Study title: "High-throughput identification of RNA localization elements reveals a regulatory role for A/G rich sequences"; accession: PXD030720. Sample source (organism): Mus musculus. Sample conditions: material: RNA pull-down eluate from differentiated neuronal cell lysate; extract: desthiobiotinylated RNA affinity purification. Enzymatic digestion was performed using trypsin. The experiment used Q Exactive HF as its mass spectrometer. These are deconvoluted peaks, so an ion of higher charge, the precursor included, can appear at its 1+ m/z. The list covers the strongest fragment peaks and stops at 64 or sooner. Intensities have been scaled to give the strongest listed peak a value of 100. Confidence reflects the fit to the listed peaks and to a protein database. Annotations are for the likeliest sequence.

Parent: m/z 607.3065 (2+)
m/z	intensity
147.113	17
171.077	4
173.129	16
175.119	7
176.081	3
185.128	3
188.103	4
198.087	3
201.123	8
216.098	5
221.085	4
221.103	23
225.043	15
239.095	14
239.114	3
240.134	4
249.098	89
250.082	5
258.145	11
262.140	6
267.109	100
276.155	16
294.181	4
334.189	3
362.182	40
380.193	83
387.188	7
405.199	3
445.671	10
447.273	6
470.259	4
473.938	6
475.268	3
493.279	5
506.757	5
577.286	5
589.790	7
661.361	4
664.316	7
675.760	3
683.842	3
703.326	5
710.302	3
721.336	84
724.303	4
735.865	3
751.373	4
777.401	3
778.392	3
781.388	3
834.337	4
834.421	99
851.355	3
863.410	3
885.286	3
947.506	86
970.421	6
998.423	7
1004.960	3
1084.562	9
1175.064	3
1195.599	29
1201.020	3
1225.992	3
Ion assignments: b_2 267.109; y_8 834.421; b_2-H2O 249.098; y_9 947.506; y_7 721.336; b_3 380.193; b_3-H2O 362.182; y_1 147.113; y_2 276.155; y_2-H2O 258.145; y_10 1084.562; y_3-H2O 387.188; y_6 664.316; b_4 493.279; y_5 577.286; y_7-H2O 703.326; a_2 239.114; y_3 405.199; b_4-H2O 475.268
Best hit: EHLLGSTAEEK
How sure: confident, 99%
Competing matches: n/a
Chemical formula: C51H84N14O20
Precursor error: -0.2 ppm
Bonds covered: 9 of 10
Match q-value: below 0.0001
From protein: Eukaryotic translation elongation factor 1 epsilon-1 (Eef1e1, Q9D1M4)
Position in protein: 58-68
Taxon: Mus musculus
Neutral mass: 1212.598 Da